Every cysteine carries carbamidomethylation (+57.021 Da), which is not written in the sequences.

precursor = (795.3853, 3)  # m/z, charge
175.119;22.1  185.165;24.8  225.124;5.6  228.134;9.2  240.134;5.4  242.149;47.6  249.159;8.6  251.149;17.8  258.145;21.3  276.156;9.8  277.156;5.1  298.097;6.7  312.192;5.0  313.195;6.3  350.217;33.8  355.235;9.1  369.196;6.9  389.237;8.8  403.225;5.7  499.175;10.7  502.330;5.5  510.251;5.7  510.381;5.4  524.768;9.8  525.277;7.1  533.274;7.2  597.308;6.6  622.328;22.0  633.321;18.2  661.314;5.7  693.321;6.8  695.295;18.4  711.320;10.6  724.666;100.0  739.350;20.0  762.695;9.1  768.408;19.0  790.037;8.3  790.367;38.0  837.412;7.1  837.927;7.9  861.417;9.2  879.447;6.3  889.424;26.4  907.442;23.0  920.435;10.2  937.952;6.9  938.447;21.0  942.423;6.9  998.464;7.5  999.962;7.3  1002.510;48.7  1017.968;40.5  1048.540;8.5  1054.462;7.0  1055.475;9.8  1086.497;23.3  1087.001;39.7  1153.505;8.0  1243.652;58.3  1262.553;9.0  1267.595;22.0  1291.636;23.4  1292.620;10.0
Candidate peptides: {"VIHCNSPVWGADKCEELLEK": 0.99}
Chemical formula: C103H162N28O33S2 | Theoretical neutral mass: 2383.1301 Da | Share of listed intensity explained: 51%
Ion assignments: 276.156: y2, 389.237: y3, 502.330: y4, 920.435: y7, 1048.540: y8, 524.768: y8^2, 1291.636: y11, 739.350: y12^2, 837.412: y14^2, 937.952: y16^2, 1017.968: y17^2, 1086.497: y18^2, 724.666: y18^3, 350.217: b3, 510.251: b4, 711.320: b6, 907.442: b8, 998.464: b17^2, 258.145: y2-H2O, 693.321: b6-H2O, 790.367: b7-H2O, 889.424: b8-H2O, 185.165: a2, 879.447: a8, 499.175: int HCNS, 1087.001: y18^2 isotope

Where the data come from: The biological source of the sample is Homo sapiens. Sample details: material: peripheral blood mononuclear cell nuclear extract; treatment: none (nuclear proteome); extract: nuclear extract, FASP digest; method: label-free, SAX fractionation; fraction: SAX pH 4. Fragmentation was carried out by HCD.